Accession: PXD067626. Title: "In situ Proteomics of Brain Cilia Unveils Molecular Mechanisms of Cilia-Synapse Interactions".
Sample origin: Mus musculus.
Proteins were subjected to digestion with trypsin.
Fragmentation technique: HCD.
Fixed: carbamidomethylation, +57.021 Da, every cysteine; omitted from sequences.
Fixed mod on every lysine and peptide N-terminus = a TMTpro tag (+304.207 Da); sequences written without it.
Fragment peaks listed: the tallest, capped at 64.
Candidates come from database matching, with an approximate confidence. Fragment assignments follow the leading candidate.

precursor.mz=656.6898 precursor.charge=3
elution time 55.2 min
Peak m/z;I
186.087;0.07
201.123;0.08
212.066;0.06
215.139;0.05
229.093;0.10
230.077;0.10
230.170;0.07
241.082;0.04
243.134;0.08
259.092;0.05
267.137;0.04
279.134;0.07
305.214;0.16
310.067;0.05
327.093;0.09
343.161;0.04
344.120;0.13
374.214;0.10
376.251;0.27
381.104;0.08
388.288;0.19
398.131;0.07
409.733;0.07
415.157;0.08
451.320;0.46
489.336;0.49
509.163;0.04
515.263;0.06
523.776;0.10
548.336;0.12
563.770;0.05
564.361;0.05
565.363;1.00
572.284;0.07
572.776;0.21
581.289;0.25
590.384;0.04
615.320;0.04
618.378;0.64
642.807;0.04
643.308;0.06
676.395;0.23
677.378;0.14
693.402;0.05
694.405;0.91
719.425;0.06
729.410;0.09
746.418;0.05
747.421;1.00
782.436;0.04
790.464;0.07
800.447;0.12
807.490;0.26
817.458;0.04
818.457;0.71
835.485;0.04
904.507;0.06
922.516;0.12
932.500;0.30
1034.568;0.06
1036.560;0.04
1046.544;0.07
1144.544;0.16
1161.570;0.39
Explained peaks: 186.087 is int AN, 215.139 is int LE-28, 229.093 is int NN, 230.077 is int ND, 241.082 is int EE-18, 243.134 is int LE, 259.092 is int EE, 305.214 is intact tag, 343.161 is int NDL, 344.120 is int NND, 376.251 is b1, 415.157 is int ANND, 451.320 is y1, 489.336 is b2, 548.336 is y2-17, 565.363 is y2, 590.384 is a3, 618.378 is b3, 676.395 is y3-18, 677.378 is y3-17, 694.405 is y3, 719.425 is a4, 729.410 is b4-18, 747.421 is b4, 790.464 is y4-17, 800.447 is b5-18, 807.490 is y4, 818.457 is b5, 904.507 is y5-18, 922.516 is y5, 932.500 is b6, 1036.560 is y6, 1046.544 is b7, 1144.544 is b8-17, 1161.570 is b8
Proposed sequence: ALEEANNDLENK
Estimated probability: 0.99
Elemental formula: C71[13C]14H140N18[15N]4O30
Share of listed intensity explained: 80%
Cleavages seen: 11 of 11
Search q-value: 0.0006
Protein: Keratin, type I cytoskeletal 9 (KRT9, P35527)